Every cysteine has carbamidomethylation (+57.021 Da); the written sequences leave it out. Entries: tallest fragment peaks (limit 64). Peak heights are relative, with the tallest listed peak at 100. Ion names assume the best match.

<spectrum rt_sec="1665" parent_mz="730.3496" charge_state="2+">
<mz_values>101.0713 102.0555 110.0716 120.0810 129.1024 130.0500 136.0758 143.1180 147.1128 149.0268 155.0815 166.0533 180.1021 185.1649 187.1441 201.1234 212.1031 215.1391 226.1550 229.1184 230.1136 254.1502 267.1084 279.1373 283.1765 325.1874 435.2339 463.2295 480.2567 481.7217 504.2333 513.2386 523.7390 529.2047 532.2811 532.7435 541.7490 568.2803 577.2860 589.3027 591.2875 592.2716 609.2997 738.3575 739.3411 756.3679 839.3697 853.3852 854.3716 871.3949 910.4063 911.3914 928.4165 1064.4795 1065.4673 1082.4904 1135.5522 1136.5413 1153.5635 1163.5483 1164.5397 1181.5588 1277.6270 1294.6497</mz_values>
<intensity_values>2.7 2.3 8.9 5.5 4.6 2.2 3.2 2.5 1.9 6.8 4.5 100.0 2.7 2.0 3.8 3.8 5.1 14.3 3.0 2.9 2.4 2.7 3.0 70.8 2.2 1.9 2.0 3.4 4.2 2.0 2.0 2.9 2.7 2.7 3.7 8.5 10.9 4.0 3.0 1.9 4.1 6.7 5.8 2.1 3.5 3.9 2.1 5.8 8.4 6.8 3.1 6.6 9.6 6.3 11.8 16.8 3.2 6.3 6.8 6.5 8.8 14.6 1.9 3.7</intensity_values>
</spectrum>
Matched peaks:
mz,ion
166.0533,y1 +M[Oxidation]
279.1373,y2 +I
532.2811,y5 +PGV
589.3027,y6 +G
230.1136,b2 +QT
480.2567,b4 +IH
609.2997,b5 +E
756.3679,b6 +F
871.3949,b7 +D
928.4165,b8 +G
513.2386,b9++ +P
1082.4904,b10 +G
541.7490,b10++
1181.5588,b11 +V
591.2875,b11++
1294.6497,b12 +I
215.1391,y2-CH4SO
212.1031,b2-H2O
325.1874,b3-H2O
463.2295,b4-NH3
592.2716,b5-NH3
738.3575,b6-H2O
739.3411,b6-NH3
853.3852,b7-H2O
854.3716,b7-NH3
910.4063,b8-H2O
911.3914,b8-NH3
504.2333,b9-H2O++
1064.4795,b10-H2O
1065.4673,b10-NH3
532.7435,b10-H2O++
1163.5483,b11-H2O
1164.5397,b11-NH3
1277.6270,b12-NH3
101.0713,a1
1153.5635,a11
155.0815,GP internal
254.1502,PGV internal
267.1084,HE internal
529.2047,HEFD internal
102.0555,immonium E
110.0716,immonium H
120.0810,immonium F
What it could be:
#1 QTIHEFDGPGVIM[Oxidation], probability 99%
Theoretical neutral mass: 1458.6813 Da
Mass error: +2.3 ppm
Intensity explained: 86%
Source protein: Isocitrate dehydrogenase [NADP] (Cthe_0285, A3DC45)
Protein positions: 166-178
Neutral mass: 1458.685 Da
Order not shown by the fragments: Q1-T2, I3-H4

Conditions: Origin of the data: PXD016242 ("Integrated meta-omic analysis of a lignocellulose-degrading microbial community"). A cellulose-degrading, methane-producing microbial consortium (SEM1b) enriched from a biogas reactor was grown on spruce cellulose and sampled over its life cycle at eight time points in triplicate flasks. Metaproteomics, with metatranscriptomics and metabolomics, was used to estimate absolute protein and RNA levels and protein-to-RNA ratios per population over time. Experimental condition: organism: SEM1b microbial consortium (Ruminiclostridium thermocellum, Coprothermobacter proteolyticus, Methanothermobacter thermautotrophicus and others); material: cells from culture; medium: spruce cellulose medium; time: 38 h. The digest was prepared with trypsin. Setup: Q Exactive, HCD.